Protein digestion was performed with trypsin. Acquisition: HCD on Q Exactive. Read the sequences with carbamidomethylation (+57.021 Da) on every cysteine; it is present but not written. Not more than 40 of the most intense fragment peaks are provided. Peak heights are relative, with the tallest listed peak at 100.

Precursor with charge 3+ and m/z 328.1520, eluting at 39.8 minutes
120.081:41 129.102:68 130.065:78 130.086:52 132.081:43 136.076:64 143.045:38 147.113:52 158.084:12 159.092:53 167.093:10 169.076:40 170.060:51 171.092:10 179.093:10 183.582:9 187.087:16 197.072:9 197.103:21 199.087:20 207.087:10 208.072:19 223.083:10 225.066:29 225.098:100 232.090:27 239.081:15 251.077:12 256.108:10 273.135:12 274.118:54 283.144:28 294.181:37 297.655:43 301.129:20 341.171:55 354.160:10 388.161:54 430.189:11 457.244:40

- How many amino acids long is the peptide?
  Length: 7 residues.

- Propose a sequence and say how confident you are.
  DWSHYFK
Match confidence: very high, 99%
Next best: none found

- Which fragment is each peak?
  147.113 y1 | 294.181 y2 | 457.244 y3 | 297.655 y4(2+) | 341.171 y5(2+) | 129.102 y1-H2O | 130.086 y1-NH3 | 274.118 a2 | 388.161 internal-SHY | 120.081 F immonium | 136.076 Y immonium | 159.092 W immonium

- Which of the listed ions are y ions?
  y1, y2, y3, y4 and y5.